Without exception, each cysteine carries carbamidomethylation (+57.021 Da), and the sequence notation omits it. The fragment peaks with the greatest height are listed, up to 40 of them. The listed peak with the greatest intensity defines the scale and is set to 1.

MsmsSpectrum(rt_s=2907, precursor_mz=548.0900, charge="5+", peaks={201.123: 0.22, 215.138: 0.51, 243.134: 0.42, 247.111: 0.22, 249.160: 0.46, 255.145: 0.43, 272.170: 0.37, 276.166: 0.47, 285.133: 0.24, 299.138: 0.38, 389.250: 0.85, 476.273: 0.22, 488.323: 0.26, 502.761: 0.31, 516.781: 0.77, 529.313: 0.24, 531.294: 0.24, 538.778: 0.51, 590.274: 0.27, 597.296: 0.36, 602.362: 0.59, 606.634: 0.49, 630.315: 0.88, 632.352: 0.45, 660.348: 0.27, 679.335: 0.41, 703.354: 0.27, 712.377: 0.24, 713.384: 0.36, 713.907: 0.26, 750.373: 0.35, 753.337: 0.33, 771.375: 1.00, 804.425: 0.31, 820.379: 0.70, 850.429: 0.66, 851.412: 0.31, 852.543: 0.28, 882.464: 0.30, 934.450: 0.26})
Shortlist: {"HFQLEQDKPKEQTAHAFVNVLTR": 0.90}
Modified residues: none
Elemental formula: C122H190N36O36
Calculated monoisotopic mass: 2735.4143 Da
Precursor error: -0.3 ppm
Backbone bonds with an ion: 8 of 22
Identified fragments: y2+ = 276.166; y3+ = 389.250; y4+ = 488.323; y5+ = 602.362; b2+ = 285.133; b15+++ = 606.634; b16+++ = 630.315; b17+++ = 679.335; b19+++ = 750.373

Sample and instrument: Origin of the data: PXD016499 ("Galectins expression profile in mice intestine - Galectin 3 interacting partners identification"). Derived from Mus musculus. Recorded for this sample: strain: C57BL/6; material: jejunum enterocytes. For digestion, trypsin was used. Peptide fragmentation: HCD.